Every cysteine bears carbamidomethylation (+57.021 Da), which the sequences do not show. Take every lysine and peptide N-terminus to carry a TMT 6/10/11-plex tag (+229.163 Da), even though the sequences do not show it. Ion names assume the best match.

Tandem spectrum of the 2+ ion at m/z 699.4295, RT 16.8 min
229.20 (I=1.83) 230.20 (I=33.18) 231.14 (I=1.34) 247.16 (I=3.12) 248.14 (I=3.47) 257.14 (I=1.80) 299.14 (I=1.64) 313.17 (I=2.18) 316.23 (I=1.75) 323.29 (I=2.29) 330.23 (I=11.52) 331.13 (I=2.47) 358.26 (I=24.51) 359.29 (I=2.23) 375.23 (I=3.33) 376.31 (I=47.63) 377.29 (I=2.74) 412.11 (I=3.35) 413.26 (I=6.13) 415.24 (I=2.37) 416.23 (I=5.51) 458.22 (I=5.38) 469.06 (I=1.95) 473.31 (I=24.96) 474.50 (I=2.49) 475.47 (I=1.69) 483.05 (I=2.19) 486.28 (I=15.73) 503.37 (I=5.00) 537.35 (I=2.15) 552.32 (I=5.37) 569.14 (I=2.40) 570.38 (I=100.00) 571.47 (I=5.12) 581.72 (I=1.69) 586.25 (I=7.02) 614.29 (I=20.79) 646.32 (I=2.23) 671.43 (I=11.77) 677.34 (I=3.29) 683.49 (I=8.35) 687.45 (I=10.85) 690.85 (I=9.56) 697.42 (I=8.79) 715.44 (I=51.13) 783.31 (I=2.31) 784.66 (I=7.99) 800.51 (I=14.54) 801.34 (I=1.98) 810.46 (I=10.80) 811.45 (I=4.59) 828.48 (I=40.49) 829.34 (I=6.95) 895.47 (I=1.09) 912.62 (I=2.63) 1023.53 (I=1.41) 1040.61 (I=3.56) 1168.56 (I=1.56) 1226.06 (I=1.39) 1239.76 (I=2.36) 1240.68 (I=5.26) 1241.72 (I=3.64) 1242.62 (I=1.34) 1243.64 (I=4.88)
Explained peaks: a1 at 330.23 | b1 at 358.26 | y1 at 376.31 | y1+i at 377.29 | a2 at 458.22 | y2 at 473.31 | y2+i at 474.50 | b2 at 486.28 | y3-18 at 552.32 | y3 at 570.38 | y3+i at 571.47 | b3 at 614.29 | y4 at 683.49 | a4 at 687.45 | b4-18 at 697.42 | b4 at 715.44 | y5 at 784.66 | a5 at 800.51 | b5-18 at 810.46 | b5 at 828.48 | b5+i at 829.34 | y6 at 912.62 | y7 at 1040.61
Sequences that fit:
#1 QQQTIPPK [almost certain, 99%]
PTMs: only the fixed ones
Molecular formula: C57[13C]8H110N14[15N]2O17
Theoretical neutral mass: 1396.8444 Da
Precursor error: +0.0 ppm
Share of listed intensity explained: 73%
Bond coverage: 7 of 7
Organism: Mus musculus
Precursor neutral mass: 1396.844 Da

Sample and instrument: In terms of species, the sample is from Mus musculus. Proteins were proteolysed with trypsin. Spectra from Orbitrap Eclipse. Fragment masses are of low resolution, good to about 0.5 m/z.